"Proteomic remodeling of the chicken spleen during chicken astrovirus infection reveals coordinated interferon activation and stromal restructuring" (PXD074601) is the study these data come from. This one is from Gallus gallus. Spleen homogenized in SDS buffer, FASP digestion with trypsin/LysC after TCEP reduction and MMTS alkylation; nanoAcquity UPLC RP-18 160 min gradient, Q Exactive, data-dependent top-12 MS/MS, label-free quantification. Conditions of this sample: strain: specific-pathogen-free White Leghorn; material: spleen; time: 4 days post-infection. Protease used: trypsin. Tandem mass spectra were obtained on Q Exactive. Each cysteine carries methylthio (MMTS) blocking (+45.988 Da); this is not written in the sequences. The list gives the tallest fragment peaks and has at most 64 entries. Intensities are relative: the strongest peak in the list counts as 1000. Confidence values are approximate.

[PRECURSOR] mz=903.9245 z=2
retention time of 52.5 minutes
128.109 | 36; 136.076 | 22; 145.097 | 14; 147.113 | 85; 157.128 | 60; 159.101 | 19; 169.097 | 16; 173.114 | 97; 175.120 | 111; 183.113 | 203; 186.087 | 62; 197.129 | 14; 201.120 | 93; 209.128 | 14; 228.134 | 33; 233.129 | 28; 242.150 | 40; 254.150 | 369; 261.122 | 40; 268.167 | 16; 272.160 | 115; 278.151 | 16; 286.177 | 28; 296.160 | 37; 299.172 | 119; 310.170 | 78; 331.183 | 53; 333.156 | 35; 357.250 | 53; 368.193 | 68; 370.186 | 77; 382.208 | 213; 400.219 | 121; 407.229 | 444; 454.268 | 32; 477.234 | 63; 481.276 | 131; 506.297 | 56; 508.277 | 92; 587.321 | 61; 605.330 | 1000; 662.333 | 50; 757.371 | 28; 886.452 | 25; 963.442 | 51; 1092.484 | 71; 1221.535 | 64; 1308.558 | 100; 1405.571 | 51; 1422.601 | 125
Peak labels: 605.330 y5, 254.150 b3-H2O, 183.113 b2-H2O, 481.276 b5-H2O, 1422.601 y12, 400.219 int. TALN, 299.172 int. ALN, 272.160 b3, 1308.558 y11, 201.120 b2, 508.277 y4, 147.113 y1, 1092.484 y9, 1221.535 y10, 587.321 y5-H2O, 963.442 y8, 1405.571 y12-NH3, 296.160 int. PPT, 228.134 int. LN, 286.177 int. TAL, 136.076 Imm-Y, 268.167 int. TAL-H2O, 278.151 int. PPT-H2O
Best hit: VTALNSEEENDPPTYK
Est. probability: 0.99
Modified residues: none
Chemical formula: C77H119N19O31
Precursor error: +1.4 ppm
Intensity explained: 62%
Backbone bonds with an ion: 10 of 15
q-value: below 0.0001
Source protein: Vigilin (HDLBP, P81021)
Residues: 26-41
Species: Gallus gallus
Observed mass: 1805.834 Da
Order not fixed by the main ion series: V1-T2, E9-D11, P13-Y15